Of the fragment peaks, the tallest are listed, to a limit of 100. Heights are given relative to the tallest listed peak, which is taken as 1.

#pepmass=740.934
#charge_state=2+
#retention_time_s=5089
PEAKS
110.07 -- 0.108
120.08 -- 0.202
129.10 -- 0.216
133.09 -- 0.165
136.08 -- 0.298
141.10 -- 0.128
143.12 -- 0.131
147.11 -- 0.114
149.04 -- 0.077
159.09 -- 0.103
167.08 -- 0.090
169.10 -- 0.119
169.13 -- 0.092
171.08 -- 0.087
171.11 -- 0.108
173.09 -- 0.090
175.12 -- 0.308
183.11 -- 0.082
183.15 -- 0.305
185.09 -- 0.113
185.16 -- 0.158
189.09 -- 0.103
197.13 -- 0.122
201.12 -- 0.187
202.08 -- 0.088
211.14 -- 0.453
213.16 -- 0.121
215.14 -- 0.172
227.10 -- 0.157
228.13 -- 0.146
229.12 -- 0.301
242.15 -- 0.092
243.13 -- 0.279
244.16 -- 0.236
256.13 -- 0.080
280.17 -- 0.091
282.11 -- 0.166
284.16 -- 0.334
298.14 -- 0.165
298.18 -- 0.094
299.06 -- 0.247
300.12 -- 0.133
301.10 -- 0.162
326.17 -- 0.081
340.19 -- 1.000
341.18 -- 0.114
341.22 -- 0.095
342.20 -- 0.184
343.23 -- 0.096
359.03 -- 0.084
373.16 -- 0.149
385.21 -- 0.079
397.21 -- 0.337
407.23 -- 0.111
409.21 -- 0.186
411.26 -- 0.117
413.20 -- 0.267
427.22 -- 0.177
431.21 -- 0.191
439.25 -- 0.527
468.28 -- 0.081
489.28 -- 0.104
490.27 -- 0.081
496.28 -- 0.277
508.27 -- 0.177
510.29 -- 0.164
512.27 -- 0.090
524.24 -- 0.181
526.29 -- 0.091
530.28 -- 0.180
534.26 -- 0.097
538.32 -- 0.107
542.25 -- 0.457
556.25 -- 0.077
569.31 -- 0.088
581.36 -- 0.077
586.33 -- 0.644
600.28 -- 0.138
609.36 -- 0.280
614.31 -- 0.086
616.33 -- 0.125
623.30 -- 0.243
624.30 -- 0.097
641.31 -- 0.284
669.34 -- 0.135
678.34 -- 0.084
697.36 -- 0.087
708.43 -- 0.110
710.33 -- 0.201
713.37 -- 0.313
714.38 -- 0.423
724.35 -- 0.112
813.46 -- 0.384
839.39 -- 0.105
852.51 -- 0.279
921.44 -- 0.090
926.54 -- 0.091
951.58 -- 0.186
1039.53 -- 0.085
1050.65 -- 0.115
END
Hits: {"STLEVVLPEAVVPK": 0.90}
Modifications: none
Molecular formula: C68H117N15O21
Cleavages seen: 7 of 13
Measured neutral mass: 1479.853 Da
Order not shown by the fragments: S1-T2, L3-E4, L7-V11
Interpreted peaks: 147.11 (y1), 244.16 (y2), 343.23 (y3), 852.51 (y8), 951.58 (y9), 1050.65 (y10), 189.09 (b2), 431.21 (b4), 530.28 (b5), 129.10 (y1-H2O), 171.08 (b2-H2O), 284.16 (b3-H2O), 413.20 (b4-H2O), 512.27 (b5-H2O)

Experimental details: Sample organism: Arabidopsis thaliana. For digestion, trypsin was used. How were the spectra acquired? On Orbitrap Fusion Lumos, using HCD.